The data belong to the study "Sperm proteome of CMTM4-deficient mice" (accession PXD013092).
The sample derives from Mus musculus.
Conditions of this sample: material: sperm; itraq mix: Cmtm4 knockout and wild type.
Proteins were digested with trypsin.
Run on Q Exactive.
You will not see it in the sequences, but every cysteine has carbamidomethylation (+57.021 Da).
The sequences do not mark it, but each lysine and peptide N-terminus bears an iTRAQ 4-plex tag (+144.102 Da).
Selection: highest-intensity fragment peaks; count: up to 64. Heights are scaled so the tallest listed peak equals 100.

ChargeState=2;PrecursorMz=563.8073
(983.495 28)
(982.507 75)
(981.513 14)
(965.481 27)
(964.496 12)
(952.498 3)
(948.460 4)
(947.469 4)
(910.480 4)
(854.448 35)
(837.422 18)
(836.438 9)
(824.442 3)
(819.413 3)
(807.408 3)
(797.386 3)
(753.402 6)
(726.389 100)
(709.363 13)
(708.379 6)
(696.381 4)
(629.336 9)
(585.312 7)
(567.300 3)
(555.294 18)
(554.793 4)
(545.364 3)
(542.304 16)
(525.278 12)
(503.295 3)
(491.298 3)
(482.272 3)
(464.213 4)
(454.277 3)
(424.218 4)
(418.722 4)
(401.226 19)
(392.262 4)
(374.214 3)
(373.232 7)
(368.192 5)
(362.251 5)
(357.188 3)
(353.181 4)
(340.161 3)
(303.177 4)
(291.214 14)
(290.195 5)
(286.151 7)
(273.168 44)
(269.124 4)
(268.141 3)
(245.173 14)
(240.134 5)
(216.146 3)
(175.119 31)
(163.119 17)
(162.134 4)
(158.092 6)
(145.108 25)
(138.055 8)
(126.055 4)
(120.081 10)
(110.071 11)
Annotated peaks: 175.119 [y1 +R], 303.177 [y2 +Q], 374.214 [y3 +A], 542.304 [y5 +PA], 629.336 [y6 +S], 726.389 [y7 +P], 854.448 [y8 +Q], 273.168 [b1 +Q], 401.226 [b2 +Q], 585.312 [b4 +PS], 753.402 [b6 +PA], 824.442 [b7 +A], 952.498 [b8 +Q], 158.092 [y1-NH3], 286.151 [y2-NH3], 357.188 [y3-NH3], 525.278 [y5-NH3], 708.379 [y7-H2O], 709.363 [y7-NH3], 836.438 [y8-H2O], 837.422 [y8-NH3], 418.722 [y8-H2O^2+], 567.300 [b4-H2O], 807.408 [b7-NH3], 245.173 [a1], 373.232 [a2], 555.294 [precursor-NH3^2+], 240.134 [int(PAA)], 353.181 [int(PSPA)], 368.192 [int(PAAQ)], 424.218 [int(PSPAA)], 145.108 [cleaved tag]
Shortlist:
1. QQPSPAAQR, 99%
Modifications: only the fixed ones
Chemical formula: C44[13C]3H79N16[15N]O15
Error: -1.1 ppm
Explained intensity: 60%
Bond coverage: 7 of 8
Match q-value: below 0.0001
Organism: Mus musculus
Precursor neutral mass: 1125.600 Da